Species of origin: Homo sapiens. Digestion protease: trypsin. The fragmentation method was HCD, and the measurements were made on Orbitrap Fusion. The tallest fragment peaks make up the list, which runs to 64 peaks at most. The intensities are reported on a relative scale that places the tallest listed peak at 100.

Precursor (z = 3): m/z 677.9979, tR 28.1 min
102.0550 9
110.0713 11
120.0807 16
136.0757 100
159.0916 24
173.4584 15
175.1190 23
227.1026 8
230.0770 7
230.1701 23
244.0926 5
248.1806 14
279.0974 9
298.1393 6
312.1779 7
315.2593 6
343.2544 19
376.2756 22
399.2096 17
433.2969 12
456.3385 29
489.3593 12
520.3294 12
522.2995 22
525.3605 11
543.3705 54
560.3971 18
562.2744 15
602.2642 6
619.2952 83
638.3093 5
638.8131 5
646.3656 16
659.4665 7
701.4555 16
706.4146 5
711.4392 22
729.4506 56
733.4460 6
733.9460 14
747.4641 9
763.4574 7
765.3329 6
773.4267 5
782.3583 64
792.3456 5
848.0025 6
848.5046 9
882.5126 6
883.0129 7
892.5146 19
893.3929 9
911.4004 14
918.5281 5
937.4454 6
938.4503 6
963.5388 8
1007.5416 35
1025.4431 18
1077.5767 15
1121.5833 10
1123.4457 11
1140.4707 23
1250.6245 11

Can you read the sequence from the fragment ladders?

Precursor m/z = 677.9979, charge = 3+, neutral mass = 2030.972 Da.

We read the y series from the C-terminus, starting from water plus a proton (19.018):
y1 175.1190: +156.1012 = R
y2 312.1779: +137.0589 = H
y3 399.2096: +87.0317 = S
y4 562.2744: +163.0648 = Y
y5 619.2952: +57.0208 = G
y6 782.3583: +163.0631 = Y
y7 911.4004: +129.0421 = E
y8 1025.4431: +114.0427 = N
y9 1140.4707: +115.0276 = D
Subtracting the last y ion from MH+: 891.51 = residues left unassigned

b ladder from the N-terminus, baseline proton = 1.007:
b1 343.2544: +342.2471 = L/I with the terminal +229.16
b2 456.3385: +113.0841 = L/I
b3 543.3705: +87.0320 = S
b4 729.4506: +186.0801 = W
b5 892.5146: +163.0640 = Y
b6 1007.5416: +115.0270 = D
b7 1121.5833: +114.0417 = N
b8 1250.6245: +129.0412 = E

The matched peptide reads [+229.1629]-LISWYDNEYGYSHR and has a calculated mass of 2030.969 Da. The mass differences alone cannot distinguish L from I.

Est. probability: 99%
Fragment matches:
136.0757,imm(Y)
619.2952,y_5
782.3583,y_6
729.4506,b_4
543.3705,b_3
1007.5416,b_6
456.3385,b_2
159.0916,imm(W)
1140.4707,y_9
230.1701,intact tag
175.1190,y_1
711.4392,b_4-H2O
343.2544,b_1
892.5146,b_5
1025.4431,y_8
399.2096,y_3
701.4555,a_4
562.2744,y_4
911.4004,y_7
525.3605,b_3-H2O
1123.4457,y_9-NH3
1250.6245,b_8
110.0713,imm(H)
1121.5833,b_7
279.0974,internal YD
893.3929,y_7-H2O
102.0550,imm(E)
312.1779,y_2
230.0770,internal DN
315.2593,a_1
765.3329,y_6-NH3
602.2642,y_5-NH3
244.0926,internal NE